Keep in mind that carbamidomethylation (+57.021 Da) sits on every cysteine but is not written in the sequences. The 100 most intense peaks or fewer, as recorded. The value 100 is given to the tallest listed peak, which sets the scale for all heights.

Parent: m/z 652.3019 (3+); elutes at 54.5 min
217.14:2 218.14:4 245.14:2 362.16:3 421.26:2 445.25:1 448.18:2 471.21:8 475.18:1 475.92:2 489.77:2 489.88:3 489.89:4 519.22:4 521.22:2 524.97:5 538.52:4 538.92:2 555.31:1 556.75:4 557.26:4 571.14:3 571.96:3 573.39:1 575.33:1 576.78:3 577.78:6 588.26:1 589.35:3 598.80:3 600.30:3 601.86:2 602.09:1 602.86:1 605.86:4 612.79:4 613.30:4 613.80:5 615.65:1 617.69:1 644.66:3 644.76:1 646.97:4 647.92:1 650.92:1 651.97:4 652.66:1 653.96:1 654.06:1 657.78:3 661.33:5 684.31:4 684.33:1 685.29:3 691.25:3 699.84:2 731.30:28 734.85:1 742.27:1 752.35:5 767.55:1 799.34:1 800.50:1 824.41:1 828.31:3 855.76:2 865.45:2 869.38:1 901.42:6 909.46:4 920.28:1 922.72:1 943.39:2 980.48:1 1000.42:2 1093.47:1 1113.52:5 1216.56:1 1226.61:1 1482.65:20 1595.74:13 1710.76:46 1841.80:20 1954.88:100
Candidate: LMDIDSEHLGIPDAEYH 99%
Modified residues: none; Molecular formula: C85H127N21O30S; Monoisotopic mass: 1953.8778 Da; Explained intensity: 66%; Stretches of unproven order: S6-H8, G10-I11, E15-H17
Fragment annotation:
* 217.14 = a2
* 421.26 = int. HLGI
* 448.18 = y3
* 471.21 = b8(2+)
* 475.18 = int. MDID
* 519.22 = y4
* 588.26 = b5
* 612.79 = b11(2+)
* 613.30 = b11(2+) 13C
* 613.80 = b11(2+) 13C2
* 661.33 = b12(2+)
* 684.31 = y12(2+)
* 731.30 = y6
* 901.42 = y8
* 1482.65 = y13
* 1595.74 = y14
* 1710.76 = y15
* 1841.80 = y16
* 1954.88 = p

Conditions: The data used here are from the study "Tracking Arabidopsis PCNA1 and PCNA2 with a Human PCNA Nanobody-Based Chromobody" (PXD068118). The origin of the sample is Arabidopsis thaliana. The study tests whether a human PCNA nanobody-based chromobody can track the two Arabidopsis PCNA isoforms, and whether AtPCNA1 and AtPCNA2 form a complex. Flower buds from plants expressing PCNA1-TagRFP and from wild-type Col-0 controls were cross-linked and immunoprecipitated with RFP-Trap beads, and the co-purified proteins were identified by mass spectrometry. Proteins were cut into peptides with trypsin. What were the spectra measured on? timsTOF Pro 2.